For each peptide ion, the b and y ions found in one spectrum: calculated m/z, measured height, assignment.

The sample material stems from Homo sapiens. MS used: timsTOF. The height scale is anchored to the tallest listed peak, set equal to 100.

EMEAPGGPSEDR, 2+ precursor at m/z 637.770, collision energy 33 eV
> 261.090	21 (b2)
> 290.146	17 (y2)
> 390.133	15 (b3)
> 461.170	19 (b4)
> 603.273	29 (y5)
> 660.295	16 (y6)
> 717.316	15 (y7)
> 814.369	100 (y8)
> 885.406	38 (y9)
> 1014.449	15 (y10)

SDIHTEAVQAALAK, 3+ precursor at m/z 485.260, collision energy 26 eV
> 331.234	38 (y3)
> 377.672	69 (b7^2+)
> 402.271	38 (y4)
> 473.308	36 (y5)
> 554.257	36 (b5)
> 601.367	60 (y6)
> 683.299	24 (b6)
> 754.337	100 (b7)
> 853.405	60 (b8)

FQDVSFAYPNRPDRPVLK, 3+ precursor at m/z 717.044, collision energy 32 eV
> 276.134	60 (b2)
> 391.161	70 (b3)
> 456.318	19 (y4)
> 490.230	81 (b4)
> 577.262	32 (b5)
> 596.352	32 (y10^2+)
> 612.419	21 (y5)
> 677.883	49 (y11^2+)
> 713.402	62 (y12^2+)
> 786.936	34 (y13^2+)
> 795.367	45 (b7)
> 824.499	16 (y7)
> 830.452	24 (y14^2+)
> 879.986	35 (y15^2+)
> 937.500	100 (y16^2+)
> 980.600	32 (y8)
> 1001.529	60 (y17^2+)
> 1002.010	23 (b17^2+)

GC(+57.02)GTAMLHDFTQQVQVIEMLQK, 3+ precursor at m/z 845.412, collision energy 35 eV
> 376.129	33 (b4)
> 388.255	41 (y3)
> 494.778	31 (y8^2+)
> 519.296	24 (y4)
> 544.313	57 (y9^2+)
> 608.342	38 (y10^2+)
> 648.339	30 (y5)
> 660.279	99 (b12^2+)
> 672.371	48 (y11^2+)
> 691.290	45 (b7)
> 722.895	19 (y12^2+)
> 724.308	27 (b13^2+)
> 761.423	70 (y6)
> 773.842	49 (b14^2+)
> 828.349	44 (b8)
> 837.872	58 (b15^2+)
> 860.491	56 (y7)
> 887.406	65 (b16^2+)
> 922.472	35 (y15^2+)
> 979.014	33 (y16^2+)
> 988.550	100 (y8)
> 1008.469	59 (b18^2+)
> 1073.990	45 (b19^2+)
> 1087.618	28 (y9)
> 1090.444	27 (b10)
> 1130.532	46 (b20^2+)
> 1130.577	32 (y19^2+)
> 1159.088	51 (y20^2+)
> 1191.492	17 (b11)
> 1194.561	30 (b21^2+)
> 1215.677	15 (y10)
> 1319.551	30 (b12)
> 1546.678	32 (b14)